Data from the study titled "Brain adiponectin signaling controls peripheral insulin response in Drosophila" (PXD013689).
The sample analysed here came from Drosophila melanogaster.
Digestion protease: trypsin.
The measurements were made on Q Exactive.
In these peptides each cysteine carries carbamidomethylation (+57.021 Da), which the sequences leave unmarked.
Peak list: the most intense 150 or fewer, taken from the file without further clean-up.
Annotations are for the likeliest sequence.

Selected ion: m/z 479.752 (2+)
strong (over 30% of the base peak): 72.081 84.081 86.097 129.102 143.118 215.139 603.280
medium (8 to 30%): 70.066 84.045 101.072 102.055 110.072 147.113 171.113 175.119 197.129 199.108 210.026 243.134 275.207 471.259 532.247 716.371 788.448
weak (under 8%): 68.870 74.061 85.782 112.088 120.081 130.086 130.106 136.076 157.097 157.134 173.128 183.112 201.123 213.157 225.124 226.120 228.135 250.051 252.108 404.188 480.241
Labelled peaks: 84.05 Imm-E-H2O, 86.10 Imm-L/I, 101.07 Imm-Q, 102.06 a1, 112.09 Imm-R-NH3, 175.12 y1, 215.14 a2, 225.12 b2-H2O, 243.13 b2, 404.19 y3, 532.25 y4, 603.28 y5, 716.37 y6
Ranked matches: {"ELIAQNDR": "very strong, 99%"}
Modified residues: none; Calculated mass: 957.4880 Da; Share of listed intensity explained: 38%; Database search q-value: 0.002; Measured neutral mass: 957.489 Da; Residues whose order the peaks leave open: E1-L2, N6-D7